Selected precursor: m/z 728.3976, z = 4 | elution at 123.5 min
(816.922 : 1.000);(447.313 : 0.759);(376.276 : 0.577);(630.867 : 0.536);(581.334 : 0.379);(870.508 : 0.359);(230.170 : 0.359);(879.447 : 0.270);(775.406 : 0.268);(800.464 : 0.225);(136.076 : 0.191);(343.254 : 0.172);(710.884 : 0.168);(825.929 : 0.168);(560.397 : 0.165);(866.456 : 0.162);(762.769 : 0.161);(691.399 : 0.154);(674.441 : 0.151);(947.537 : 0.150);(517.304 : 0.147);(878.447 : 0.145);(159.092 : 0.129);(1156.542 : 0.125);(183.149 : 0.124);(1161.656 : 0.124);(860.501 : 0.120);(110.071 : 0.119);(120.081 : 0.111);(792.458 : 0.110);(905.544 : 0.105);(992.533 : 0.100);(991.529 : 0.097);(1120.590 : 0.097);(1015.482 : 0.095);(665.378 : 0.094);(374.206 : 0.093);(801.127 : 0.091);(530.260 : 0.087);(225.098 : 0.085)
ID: (tmt)-IPQSHIQQVC(cam)ETVLTSGENLAK(tmt)
How sure: 95%
Other possibilities: none close
Modifications: a TMT 6/10/11-plex tag on the N-terminus, carbamidomethylation on C10 and a TMT 6/10/11-plex tag on K22
Molecular formula: C120[13C]8H214N32[15N]2O40S
Calculated monoisotopic mass: 2909.5686 Da
Mass error: -2.5 ppm
Explained intensity: 68%
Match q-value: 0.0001
Identified fragments: 376.276 y1+ | 447.313 y2+ | 560.397 y3+ | 674.441 y4+ | 860.501 y6+ | 947.537 y7+ | 343.254 b1+ | 792.458 b5+ | 905.544 b6+ | 517.304 b7++ | 1161.656 b8+ | 581.334 b8++ | 630.867 b9++ | 710.884 b10++ | 775.406 b11++ | 825.929 b12++ | 816.922 b12-H2O++ | 866.456 b13-H2O++ | 225.098 SH internal | 110.071 immonium H | 230.170 cleaved tag

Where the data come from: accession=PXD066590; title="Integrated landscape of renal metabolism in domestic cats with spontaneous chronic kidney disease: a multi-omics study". The material is from Felis catus. Conditions of this sample: material: kidney medulla. For digestion, trypsin was used. The instrument used was Orbitrap Fusion Lumos.